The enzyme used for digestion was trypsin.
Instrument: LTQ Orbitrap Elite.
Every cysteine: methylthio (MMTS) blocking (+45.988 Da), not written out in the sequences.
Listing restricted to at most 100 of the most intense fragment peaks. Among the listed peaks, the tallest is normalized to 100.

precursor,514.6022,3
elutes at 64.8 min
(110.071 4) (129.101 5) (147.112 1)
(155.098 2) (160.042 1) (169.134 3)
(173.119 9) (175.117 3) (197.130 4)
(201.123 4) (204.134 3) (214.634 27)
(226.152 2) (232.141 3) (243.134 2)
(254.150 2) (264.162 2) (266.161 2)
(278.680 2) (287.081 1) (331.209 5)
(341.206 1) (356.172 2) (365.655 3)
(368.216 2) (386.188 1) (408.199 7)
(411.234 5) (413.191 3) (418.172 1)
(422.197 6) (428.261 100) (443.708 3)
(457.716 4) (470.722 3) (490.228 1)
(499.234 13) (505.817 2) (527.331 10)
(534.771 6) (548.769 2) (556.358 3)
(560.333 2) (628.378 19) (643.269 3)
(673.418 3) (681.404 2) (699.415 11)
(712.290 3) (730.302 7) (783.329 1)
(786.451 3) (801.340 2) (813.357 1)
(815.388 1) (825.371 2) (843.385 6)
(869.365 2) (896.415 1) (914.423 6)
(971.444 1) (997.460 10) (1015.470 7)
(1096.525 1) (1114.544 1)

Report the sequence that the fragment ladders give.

For precursor m/z 514.6022 and charge 3+: neutral mass 1540.785 Da.

Stepping through the y ions from the C-terminus, beginning from water plus a proton (19.018):
y1 175.117: +156.099 = R
y2 232.141: +57.024 = G
y3 331.209: +99.068 = V
y4 428.261: +97.052 = P
y5 527.331: +99.070 = V
y6 628.378: +101.047 = T
y7 699.415: +71.037 = A
Subtracting the last y ion from MH+: 842.38 = residues left unassigned

From the N-terminus, the b series, with one proton (1.007) as its origin:
b2 266.161: +265.154 = maybe H + K; order not shown
b? 643.269: +377.108 = residues left unassigned
b? 730.302: +87.033 = S
b? 843.385: +113.083 = L/I
b? 914.423: +71.038 = A
b? 1015.470: +101.047 = T
b? 1114.544: +99.074 = V

These steps get as far as <gap 265.154><gap 377.108>SLATVPVGR, leaving the gaps open. L = Leu or Ile.

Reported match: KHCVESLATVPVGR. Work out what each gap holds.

Gap 265.154 -> KH (265.154)
Gap 377.108 -> C[Methylthio]VE (377.108)
Total: 1540.785 Da calculated, 1540.785 Da from the precursor.

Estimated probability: 99%
Assignments: 175.117 y1 +R, 232.141 y2 +G, 331.209 y3 +V, 428.261 y4 +P, 214.634 y4^2+, 527.331 y5 +V, 628.378 y6 +T, 699.415 y7 +A, 266.161 b2 +KH, 643.269 b5 +CVE, 730.302 b6 +S, 365.655 b6^2+, 843.385 b7 +L, 422.197 b7^2+, 914.423 b8 +A, 457.716 b8^2+, 1015.470 b9 +T, 1114.544 b10 +V, 411.234 y4-NH3, 681.404 y7-H2O, 341.206 y7-H2O^2+, 712.290 b6-H2O, 825.371 b7-H2O, 413.191 b7-H2O^2+, 896.415 b8-H2O, 997.460 b9-H2O, 499.234 b9-H2O^2+, 1096.525 b10-H2O, 548.769 b10-H2O^2+, 815.388 a7, 169.134 int VP-CO, 197.130 int VP, 201.123 int SL, 254.150 int PVG, 110.071 Imm-H